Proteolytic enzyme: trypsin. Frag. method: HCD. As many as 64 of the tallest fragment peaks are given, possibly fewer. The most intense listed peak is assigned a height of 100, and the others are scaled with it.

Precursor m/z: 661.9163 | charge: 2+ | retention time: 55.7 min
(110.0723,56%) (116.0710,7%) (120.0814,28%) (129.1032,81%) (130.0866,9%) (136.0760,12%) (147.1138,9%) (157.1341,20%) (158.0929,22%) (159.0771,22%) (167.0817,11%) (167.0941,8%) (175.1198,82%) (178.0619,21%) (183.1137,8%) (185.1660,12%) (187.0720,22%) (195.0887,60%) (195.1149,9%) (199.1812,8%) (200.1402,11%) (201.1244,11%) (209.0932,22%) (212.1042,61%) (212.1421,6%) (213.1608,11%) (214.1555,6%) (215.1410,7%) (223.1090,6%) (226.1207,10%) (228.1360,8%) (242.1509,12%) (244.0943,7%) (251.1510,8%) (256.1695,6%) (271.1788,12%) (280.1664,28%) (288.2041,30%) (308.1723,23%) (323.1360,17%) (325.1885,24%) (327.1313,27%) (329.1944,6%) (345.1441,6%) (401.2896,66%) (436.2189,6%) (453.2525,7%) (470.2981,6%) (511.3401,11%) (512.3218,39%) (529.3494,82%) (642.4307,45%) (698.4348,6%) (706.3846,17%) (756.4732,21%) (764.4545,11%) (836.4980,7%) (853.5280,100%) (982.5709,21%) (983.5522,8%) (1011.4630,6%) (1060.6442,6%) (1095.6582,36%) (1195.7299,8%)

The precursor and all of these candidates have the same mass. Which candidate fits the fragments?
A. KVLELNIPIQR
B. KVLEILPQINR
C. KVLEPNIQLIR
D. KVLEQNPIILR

Option C. b and y ions with a match: 5 for A, 5 for B, 10 for C and 7 for D.

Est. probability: 99%
Labelled peaks: 853.5280 y7, 175.1198 y1, 529.3494 y4, 401.2896 y3, 212.1042 int(PN), 642.4307 y5, 512.3218 y4-NH3, 1095.6582 y9, 288.2041 y2, 325.1885 int(PNI), 158.0929 y1-NH3, 756.4732 y6, 982.5709 y8, 185.1660 int(VL-CO), 271.1788 y2-NH3, 242.1509 int(IQ), 213.1608 int(VL), 511.3401 y4-H2O, 200.1402 int(NI-CO), 228.1360 int(NI), 836.4980 y7-NH3, 470.2981 b4, 214.1555 int(IQ-CO)